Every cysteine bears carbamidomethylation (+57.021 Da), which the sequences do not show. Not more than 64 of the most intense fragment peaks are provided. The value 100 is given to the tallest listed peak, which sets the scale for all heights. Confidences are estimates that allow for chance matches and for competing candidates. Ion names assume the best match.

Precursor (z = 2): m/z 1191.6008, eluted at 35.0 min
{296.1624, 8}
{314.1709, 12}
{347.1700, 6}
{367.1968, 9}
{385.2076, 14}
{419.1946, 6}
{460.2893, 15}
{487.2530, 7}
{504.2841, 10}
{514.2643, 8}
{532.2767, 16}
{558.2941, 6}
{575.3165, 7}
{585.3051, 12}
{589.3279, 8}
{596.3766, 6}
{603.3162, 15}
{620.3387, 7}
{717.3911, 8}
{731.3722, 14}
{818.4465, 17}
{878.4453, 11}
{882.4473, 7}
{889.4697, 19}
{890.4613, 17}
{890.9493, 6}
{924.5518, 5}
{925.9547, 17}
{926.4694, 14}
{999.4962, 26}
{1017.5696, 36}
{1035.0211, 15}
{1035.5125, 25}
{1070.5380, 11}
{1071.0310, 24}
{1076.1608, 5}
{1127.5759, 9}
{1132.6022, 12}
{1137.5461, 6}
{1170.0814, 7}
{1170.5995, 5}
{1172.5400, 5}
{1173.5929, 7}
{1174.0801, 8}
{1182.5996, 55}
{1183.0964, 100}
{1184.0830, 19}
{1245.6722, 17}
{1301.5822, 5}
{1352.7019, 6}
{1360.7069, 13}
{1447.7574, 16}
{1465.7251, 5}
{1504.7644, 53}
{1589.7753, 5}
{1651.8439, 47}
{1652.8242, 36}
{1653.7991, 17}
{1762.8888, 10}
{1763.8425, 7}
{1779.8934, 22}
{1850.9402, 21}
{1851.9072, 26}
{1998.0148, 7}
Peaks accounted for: 460.2893 [y4]; 589.3279 [y5 +E]; 717.3911 [y6 +Q]; 818.4465 [y7 +T]; 889.4697 [y8 +A]; 1017.5696 [y9 +K]; 1132.6022 [y10 +D]; 1245.6722 [y11 +L]; 1360.7069 [y12 +D]; 1447.7574 [y13 +S]; 1504.7644 [y14 +G]; 1651.8439 [y15 +F]; 1779.8934 [y16 +Q]; 890.4613 [y16^2]; 1850.9402 [y17 +A]; 925.9547 [y17^2]; 1998.0148 [y18 +F]; 999.4962 [y18^2]; 1035.0211 [y19^2 +A]; 1070.5380 [y20^2 +A]; 314.1709 [b3 +ELA]; 385.2076 [b4 +A]; 532.2767 [b5 +F]; 603.3162 [b6 +A]; 731.3722 [b7 +Q]; 878.4453 [b8 +F]; 1762.8888 [y16-17]; 296.1624 [b3-18]; 367.1968 [b4-18]; 514.2643 [b5-18]; 585.3051 [b6-18]; 504.2841 [a5]; 575.3165 [a6]; 1182.5996 [p-18^2]; 1183.0964 [p-17^2]; 347.1700 [int. FAQ]; 1071.0310 [y20^2 M+1]
Proposed peptides:
#1 ELAAFAQFGSDLDKATQETLAR - very high, 99%
Mods: none
Theoretical neutral mass: 2381.1863 Da
Explained intensity: 73%
Backbone bonds with an ion: 17 of 21
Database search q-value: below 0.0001
Protein match: ATP synthase subunit alpha (atpA, Q07405)
Taxon: Myxococcus xanthus
Measured neutral mass: 2381.187 Da
Order not fixed by the main ion series: E1-L2, T19-R22

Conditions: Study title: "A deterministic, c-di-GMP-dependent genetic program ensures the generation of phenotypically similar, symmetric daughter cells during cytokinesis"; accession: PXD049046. The sample under study is from Myxococcus xanthus. Experimental condition: material: cells; treatment: biotin 100 µM and cephalexin 35 µg/ml; time: 4 h; medium: 1% CTT liquid medium; extract: streptavidin enrichment of biotinylated proteins, on-bead tryptic digest. Digestion enzyme: trypsin. Data were collected with HCD fragmentation on Orbitrap Exploris 480.